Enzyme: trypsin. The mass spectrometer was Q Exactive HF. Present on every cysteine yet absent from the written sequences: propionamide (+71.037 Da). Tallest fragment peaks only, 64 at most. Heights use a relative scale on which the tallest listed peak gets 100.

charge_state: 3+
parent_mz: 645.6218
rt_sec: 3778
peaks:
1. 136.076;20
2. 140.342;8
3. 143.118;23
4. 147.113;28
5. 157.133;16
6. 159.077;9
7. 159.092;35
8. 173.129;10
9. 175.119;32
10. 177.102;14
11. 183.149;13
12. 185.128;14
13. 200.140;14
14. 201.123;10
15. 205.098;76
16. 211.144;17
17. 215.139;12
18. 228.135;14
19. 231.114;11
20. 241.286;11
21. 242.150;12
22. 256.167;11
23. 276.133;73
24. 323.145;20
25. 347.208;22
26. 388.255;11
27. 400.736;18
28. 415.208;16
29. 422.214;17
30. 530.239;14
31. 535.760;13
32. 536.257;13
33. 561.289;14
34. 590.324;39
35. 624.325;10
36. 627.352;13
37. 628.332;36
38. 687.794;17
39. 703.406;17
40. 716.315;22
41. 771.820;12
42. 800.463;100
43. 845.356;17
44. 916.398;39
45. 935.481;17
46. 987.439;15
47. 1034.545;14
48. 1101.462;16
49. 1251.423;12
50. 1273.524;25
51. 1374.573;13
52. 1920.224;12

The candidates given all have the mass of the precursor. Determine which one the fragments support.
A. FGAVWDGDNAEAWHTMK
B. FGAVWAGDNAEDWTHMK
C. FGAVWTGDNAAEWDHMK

C
b and y ions with a match: 6 for A, 7 for B and 14 for C.

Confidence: confident
Assignments:
| m/z | ion |
|---|---|
| 147.113 | y1+ |
| 159.077 | internal TG |
| 159.092 | imm W |
| 177.102 | a2+ |
| 205.098 | b2+ |
| 228.135 | internal GAV |
| 276.133 | b3+ |
| 415.208 | y3+ |
| 530.239 | y4+ |
| 561.289 | b5+ |
| 687.794 | y12++ |
| 716.315 | y5+ |
| 771.820 | y13-H2O++ |
| 845.356 | y6+ |
| 916.398 | y7+ |
| 987.439 | y8+ |
| 1101.462 | y9+ |
| 1273.524 | y11+ |
| 1374.573 | y12+ |